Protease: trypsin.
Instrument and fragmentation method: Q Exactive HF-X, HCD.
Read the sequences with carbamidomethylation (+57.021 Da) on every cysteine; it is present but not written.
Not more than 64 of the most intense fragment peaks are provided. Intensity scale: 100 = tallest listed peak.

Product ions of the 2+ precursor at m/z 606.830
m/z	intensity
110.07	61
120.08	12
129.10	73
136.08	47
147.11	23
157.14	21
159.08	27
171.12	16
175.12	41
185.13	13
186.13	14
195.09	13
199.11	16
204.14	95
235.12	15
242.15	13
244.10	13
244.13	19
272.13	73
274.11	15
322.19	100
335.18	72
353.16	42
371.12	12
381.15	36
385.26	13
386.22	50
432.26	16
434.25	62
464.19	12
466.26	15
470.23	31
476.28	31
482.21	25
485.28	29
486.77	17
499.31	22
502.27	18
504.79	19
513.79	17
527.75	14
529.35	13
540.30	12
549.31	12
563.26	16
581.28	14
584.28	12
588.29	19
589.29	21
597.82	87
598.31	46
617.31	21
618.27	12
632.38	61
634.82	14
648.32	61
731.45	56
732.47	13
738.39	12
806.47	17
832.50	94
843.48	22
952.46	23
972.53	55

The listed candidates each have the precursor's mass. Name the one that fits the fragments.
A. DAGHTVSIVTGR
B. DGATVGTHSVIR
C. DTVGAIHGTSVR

A fits best. Counting the matched b and y ions gives 11 for A, 4 for B and 3 for C.

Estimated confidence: 99%
Fragment matches: 175.12 (y1 +R) | 432.26 (y4 +VTG) | 632.38 (y6 +SI) | 731.45 (y7 +V) | 832.50 (y8 +T) | 485.28 (y9++ +H) | 513.79 (y10++ +G) | 244.10 (b3 +DAG) | 381.15 (b4 +H) | 482.21 (b5 +T) | 581.28 (b6 +V) | 476.28 (y9-H2O++) | 504.79 (y10-H2O++) | 464.19 (b5-H2O) | 563.26 (b6-H2O) | 159.08 (a2) | 353.16 (a4) | 597.82 (p-H2O++) | 598.31 (p-NH3++) | 110.07 (imm(H))